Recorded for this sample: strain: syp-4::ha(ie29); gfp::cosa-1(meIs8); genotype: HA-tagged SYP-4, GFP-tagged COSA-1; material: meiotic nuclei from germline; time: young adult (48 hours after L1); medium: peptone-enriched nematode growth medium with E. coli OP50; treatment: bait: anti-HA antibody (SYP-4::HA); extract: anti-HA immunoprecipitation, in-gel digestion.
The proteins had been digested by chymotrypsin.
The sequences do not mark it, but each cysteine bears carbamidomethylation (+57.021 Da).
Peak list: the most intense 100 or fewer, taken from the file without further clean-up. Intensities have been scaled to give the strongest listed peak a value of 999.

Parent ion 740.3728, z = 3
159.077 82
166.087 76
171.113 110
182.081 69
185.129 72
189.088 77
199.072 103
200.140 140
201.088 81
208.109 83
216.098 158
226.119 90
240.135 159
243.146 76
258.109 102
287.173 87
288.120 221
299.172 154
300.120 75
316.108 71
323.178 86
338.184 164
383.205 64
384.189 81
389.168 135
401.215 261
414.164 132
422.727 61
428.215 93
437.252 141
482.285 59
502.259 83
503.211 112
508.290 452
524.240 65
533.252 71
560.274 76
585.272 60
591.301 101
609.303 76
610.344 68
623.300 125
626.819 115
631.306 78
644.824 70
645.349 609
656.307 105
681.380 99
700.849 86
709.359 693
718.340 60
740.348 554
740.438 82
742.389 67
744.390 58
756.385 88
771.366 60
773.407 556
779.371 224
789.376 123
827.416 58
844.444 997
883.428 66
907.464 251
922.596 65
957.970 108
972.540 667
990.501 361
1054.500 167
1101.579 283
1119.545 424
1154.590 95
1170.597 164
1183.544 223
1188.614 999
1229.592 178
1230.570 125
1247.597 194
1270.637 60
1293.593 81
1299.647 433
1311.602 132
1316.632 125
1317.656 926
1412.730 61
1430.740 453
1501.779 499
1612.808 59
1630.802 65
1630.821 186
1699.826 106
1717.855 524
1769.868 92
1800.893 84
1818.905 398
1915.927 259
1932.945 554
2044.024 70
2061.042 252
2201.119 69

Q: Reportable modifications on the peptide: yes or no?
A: Nope.

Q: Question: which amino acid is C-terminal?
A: Tyrosine, i.e. Y.

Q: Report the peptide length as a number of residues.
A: Residue count: 20.

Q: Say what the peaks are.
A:
y10 1188.614
y7 844.444
y11 1317.656
y8 972.540
y5 645.349
y6 773.407
y17 1932.945
y15 1717.855
y13 1501.779
y12 1430.740
y4 508.290
y11-H2O 1299.647
y16 1818.905
y9 1101.579
b4 401.215
y17-NH3 1915.927
y18 2061.042
b15-NH3 2+ 779.371
int. SEA 288.120
y14 1630.821
y2 338.184
y10-H2O 1170.597
int. NT 216.098
y3 437.252
int. AK 200.140
int. TSEA 389.168
b8 789.376
int. AV 171.113
y17-H2O 2+ 957.970
y6-NH3 756.385
b3 287.173
y5 2+ 323.178
y16-H2O 1800.893
b5 502.259
b2 159.077
b4-NH3 384.189
int. EA 201.088
int. TS 189.088
int. KN 243.146
int. AI 185.129
y18-NH3 2044.024
y1 182.081
y13-H2O 2+ 742.389
b17-NH3 2+ 883.428
b4-H2O 383.205
y12-H2O 1412.730
y7 2+ 422.727
b8-H2O 771.366
b7 718.340
y14-H2O 1612.808
y7-NH3 827.416

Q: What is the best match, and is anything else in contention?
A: SAKNTSEAIESEKAQHAVRY
Probability correct: 99%

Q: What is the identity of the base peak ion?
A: The identity of the m/z 1188.614 peak is y10: the last 10 residues (SEKAQHAVRY), charge 1+.

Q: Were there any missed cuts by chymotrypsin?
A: No site was missed.